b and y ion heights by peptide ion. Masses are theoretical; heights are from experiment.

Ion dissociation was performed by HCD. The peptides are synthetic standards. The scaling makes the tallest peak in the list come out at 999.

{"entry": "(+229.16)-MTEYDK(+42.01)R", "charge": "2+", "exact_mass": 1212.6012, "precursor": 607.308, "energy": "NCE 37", "mz": [175.119, 345.224, 361.211, 460.251, 462.258, 591.301, 623.315, 752.357, 754.364, 853.405, 869.391], "intensity": [320, 999, 190, 30, 70, 260, 120, 50, 90, 150, 619], "ion": ["y1", "y2", "b1", "y3", "b2", "b3", "y4", "y5", "b4", "y6", "b5"]}

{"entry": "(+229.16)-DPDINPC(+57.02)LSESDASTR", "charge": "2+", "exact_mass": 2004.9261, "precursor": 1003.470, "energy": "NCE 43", "mz": [175.119, 276.167, 345.197, 363.199, 434.236, 442.250, 549.263, 557.277, 636.295, 670.361, 765.337, 784.404, 852.369, 965.453, 1041.487, 1125.484, 1222.537, 1336.580, 1449.664, 1661.744], "intensity": [300, 70, 999, 70, 839, 50, 50, 939, 140, 120, 40, 270, 80, 40, 20, 30, 130, 40, 80, 40], "ion": ["y1", "y2", "b1", "y3", "y4", "b2", "y5", "b3", "y6", "b4", "y7", "b5", "y8", "y9", "b7", "y10", "y11", "y12", "y13", "y15"]}

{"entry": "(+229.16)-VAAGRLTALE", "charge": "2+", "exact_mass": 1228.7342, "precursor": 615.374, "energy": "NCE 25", "mz": [148.060, 261.145, 329.239, 332.182, 342.721, 399.263, 400.276, 449.787, 471.313, 485.306, 541.848, 759.436, 830.473, 901.510], "intensity": [60, 110, 440, 30, 80, 70, 90, 20, 50, 130, 999, 30, 40, 180], "ion": ["y1", "y2", "b1", "y3", "b5++", "b6++", "b2", "b7++", "b3", "b8++", "b9++", "y7", "y8", "y9"]}

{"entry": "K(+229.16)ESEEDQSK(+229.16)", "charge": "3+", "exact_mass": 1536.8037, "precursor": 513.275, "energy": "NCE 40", "mz": [232.158, 287.674, 376.276, 416.716, 463.308, 474.230, 482.743, 487.308, 574.340, 591.366, 703.382, 706.393, 832.425, 835.436, 947.452], "intensity": [50, 50, 699, 20, 999, 30, 30, 559, 729, 250, 360, 180, 100, 60, 100], "ion": ["y2++", "b3++", "y1", "b5++", "y2", "b6++", "y6++", "b2", "b3", "y3", "b4", "y4", "b5", "y5", "b6"]}

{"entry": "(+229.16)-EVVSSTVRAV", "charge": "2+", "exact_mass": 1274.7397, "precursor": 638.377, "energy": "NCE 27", "mz": [118.086, 189.123, 345.224, 359.213, 444.293, 458.281, 544.319, 545.341, 557.350, 579.838, 632.373, 644.382, 731.414, 818.473, 832.461, 931.530], "intensity": [10, 80, 40, 430, 20, 160, 999, 30, 200, 330, 30, 40, 30, 90, 50, 30], "ion": ["y1", "y2", "y3", "b1", "y4", "b2", "b8++", "y5", "b3", "b9++", "y6", "b4", "b5", "y8", "b6", "b7"]}

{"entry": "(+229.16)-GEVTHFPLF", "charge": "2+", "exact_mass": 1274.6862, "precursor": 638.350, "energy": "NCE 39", "mz": [166.086, 279.170, 376.223, 377.208, 416.234, 450.742, 515.303, 523.292, 616.350, 753.409, 900.478], "intensity": [50, 170, 220, 340, 250, 30, 360, 30, 999, 440, 40], "ion": ["y1", "y2", "y3", "b5++", "b2", "b6++", "b3", "y4", "b4", "b5", "b6"]}

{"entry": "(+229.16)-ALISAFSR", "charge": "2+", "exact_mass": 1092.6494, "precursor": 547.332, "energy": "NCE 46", "mz": [175.119, 262.151, 301.207, 397.232, 409.219, 414.291, 480.257, 527.375, 567.289, 614.407, 680.373, 685.445, 793.457, 832.513], "intensity": [839, 130, 869, 30, 80, 999, 120, 569, 200, 879, 160, 310, 150, 30], "ion": ["y1", "y2", "b1", "y7++", "y3", "b2", "y4", "b3", "y5", "b4", "y6", "b5", "y7", "b6"]}

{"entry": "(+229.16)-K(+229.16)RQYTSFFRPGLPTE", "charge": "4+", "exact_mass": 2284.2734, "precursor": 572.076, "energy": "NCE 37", "mz": [148.060, 249.108, 294.218, 346.161, 372.268, 379.238, 408.248, 436.298, 457.271, 558.328, 568.353, 587.428, 590.679, 609.686, 611.869, 647.381, 679.731, 713.414, 758.937, 836.988, 914.025, 916.489], "intensity": [460, 180, 50, 170, 70, 20, 20, 20, 40, 280, 30, 30, 40, 989, 60, 999, 30, 100, 90, 30, 100, 40], "ion": ["y1", "y2", "b1++", "y3", "b2++", "b5+++", "b6+++", "b3++", "b7+++", "b9+++", "b5++", "b1", "b10+++", "b11+++", "b6++", "b12+++", "b13+++", "b14+++", "b8++", "b9++", "b11++", "y8"]}

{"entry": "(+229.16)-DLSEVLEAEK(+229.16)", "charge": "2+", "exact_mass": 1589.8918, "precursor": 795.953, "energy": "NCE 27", "mz": [345.197, 376.276, 458.281, 459.279, 505.318, 545.313, 576.355, 674.356, 705.398, 773.424, 818.482, 886.508, 917.551, 1015.551, 1046.593, 1086.588, 1133.625, 1215.631, 1246.709], "intensity": [919, 999, 589, 110, 410, 330, 849, 849, 629, 809, 719, 460, 350, 450, 120, 140, 250, 260, 150], "ion": ["b1", "y1", "b2", "y6++", "y2", "b3", "y3", "b4", "y4", "b5", "y5", "b6", "y6", "b7", "y7", "b8", "y8", "b9", "y9"]}

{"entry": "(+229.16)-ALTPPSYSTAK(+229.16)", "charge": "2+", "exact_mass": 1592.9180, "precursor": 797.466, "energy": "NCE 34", "mz": [301.207, 376.276, 414.291, 447.313, 491.774, 515.339, 540.300, 548.361, 612.392, 635.393, 796.477, 798.456, 885.488, 959.540, 982.541, 1046.572, 1079.593, 1147.620, 1180.641, 1218.657, 1293.725], "intensity": [350, 160, 529, 90, 40, 999, 480, 70, 10, 110, 30, 80, 70, 20, 160, 10, 809, 10, 150, 20, 60], "ion": ["b1", "y1", "b2", "y2", "y7++", "b3", "y8++", "y3", "b4", "y4", "b6", "y5", "y6", "b7", "y7", "b8", "y8", "b9", "y9", "b10", "y10"]}

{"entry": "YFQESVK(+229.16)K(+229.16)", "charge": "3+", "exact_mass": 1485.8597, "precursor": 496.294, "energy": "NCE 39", "mz": [311.139, 367.270, 376.276, 416.805, 460.321, 524.842, 588.871, 662.405], "intensity": [150, 430, 579, 250, 999, 819, 929, 160], "ion": ["b2", "y2++", "y1", "y3++", "y4++", "y5++", "y6++", "y7++"]}

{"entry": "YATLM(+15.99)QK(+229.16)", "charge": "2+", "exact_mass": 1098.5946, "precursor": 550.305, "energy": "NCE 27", "mz": [235.108, 336.155, 376.276, 382.731, 433.254, 449.239, 468.773, 504.334, 596.275, 651.370, 764.454, 865.501], "intensity": [230, 460, 559, 440, 779, 100, 90, 879, 80, 999, 270, 200], "ion": ["b2", "b3", "y1", "y4++", "y5++", "b4", "y6++", "y2", "b5", "y3", "y4", "y5"]}